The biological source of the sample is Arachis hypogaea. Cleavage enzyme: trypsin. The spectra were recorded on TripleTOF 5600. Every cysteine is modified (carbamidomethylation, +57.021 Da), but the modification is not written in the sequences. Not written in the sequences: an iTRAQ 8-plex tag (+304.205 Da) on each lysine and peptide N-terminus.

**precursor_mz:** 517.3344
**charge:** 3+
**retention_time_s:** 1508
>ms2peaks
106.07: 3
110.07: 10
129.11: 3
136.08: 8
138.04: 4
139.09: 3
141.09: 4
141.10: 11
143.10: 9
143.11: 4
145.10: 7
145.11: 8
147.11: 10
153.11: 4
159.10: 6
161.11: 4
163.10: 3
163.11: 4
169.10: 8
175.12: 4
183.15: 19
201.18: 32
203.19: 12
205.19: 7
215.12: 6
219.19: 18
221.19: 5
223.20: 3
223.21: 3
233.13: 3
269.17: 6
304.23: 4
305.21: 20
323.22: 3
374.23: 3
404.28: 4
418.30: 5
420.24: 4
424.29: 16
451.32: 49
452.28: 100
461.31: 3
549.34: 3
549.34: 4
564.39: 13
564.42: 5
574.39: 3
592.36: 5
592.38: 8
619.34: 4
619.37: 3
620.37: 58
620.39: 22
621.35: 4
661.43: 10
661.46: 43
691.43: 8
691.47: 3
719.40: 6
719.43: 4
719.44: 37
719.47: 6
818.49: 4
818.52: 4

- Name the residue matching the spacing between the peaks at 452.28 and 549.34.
  A residue mass of 97.05, that of proline (P), matches the observed gap of 97.06.

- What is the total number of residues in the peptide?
  Residues: 9.

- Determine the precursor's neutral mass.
  Multiplying (m/z − 1.00728) by 3 gives a neutral mass of 1548.981 Da.

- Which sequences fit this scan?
  FPAVVAPIK (0.98)

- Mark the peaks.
  451.32 = y1 | 661.46 = y3 | 452.28 = b1 | 549.34 = b2 | 620.37 = b3 | 719.44 = b4 | 818.52 = b5 | 424.29 = a1 | 592.38 = a3 | 141.10 = internal PA-CO | 169.10 = internal PA

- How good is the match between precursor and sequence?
  Using the theoretical m/z of 517.3357, one obtains an error of -2.5 ppm.

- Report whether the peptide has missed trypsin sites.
  There are none.